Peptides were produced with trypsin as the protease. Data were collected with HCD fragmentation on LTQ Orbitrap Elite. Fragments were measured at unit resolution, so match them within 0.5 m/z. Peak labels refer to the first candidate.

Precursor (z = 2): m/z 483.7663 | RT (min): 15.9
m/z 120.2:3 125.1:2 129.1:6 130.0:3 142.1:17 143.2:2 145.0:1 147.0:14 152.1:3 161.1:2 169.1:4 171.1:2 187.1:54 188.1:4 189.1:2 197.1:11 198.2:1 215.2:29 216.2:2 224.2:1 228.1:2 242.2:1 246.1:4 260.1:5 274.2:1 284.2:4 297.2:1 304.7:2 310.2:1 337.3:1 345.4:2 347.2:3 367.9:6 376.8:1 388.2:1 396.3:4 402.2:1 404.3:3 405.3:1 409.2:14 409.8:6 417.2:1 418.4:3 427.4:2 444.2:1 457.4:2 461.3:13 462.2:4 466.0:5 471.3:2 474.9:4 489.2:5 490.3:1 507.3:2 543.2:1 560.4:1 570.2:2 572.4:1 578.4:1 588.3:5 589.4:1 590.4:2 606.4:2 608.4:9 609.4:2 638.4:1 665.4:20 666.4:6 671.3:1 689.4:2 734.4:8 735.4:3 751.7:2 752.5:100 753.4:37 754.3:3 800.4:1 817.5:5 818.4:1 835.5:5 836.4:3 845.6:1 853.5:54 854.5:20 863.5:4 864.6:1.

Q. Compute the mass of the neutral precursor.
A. The value is 965.518 Da, the product of (m/z − 1.00728) and 2.

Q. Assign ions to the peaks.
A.
m/z 147.0: y1
m/z 246.1: y2
m/z 347.2: y3
m/z 404.3: y4
m/z 461.3: y5
m/z 608.4: y6
m/z 665.4: y7
m/z 752.5: y8
m/z 853.5: y9
m/z 427.4: y9^2+
m/z 215.2: b2
m/z 129.1: y1-H2O
m/z 734.4: y8-H2O
m/z 835.5: y9-H2O
m/z 197.1: b2-H2O
m/z 284.2: b3-H2O
m/z 187.1: a2
m/z 120.2: imm(F)
m/z 405.3: y4 isotope
m/z 462.2: y5 isotope
m/z 609.4: y6 isotope
m/z 666.4: y7 isotope
m/z 753.4: y8 isotope
m/z 854.5: y9 isotope

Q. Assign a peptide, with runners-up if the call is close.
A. ITSGFGGTVK
Assignment confidence: 99%

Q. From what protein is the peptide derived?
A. Toxin YqcG C-terminal domain-containing protein (Ccel_1492, B8I219, Ruminiclostridium cellulolyticum), residues 201 to 210.

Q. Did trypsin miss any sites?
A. No missed sites.

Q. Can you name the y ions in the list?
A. y1, y2, y3, y4, y5, y6, y7, y8 and y9.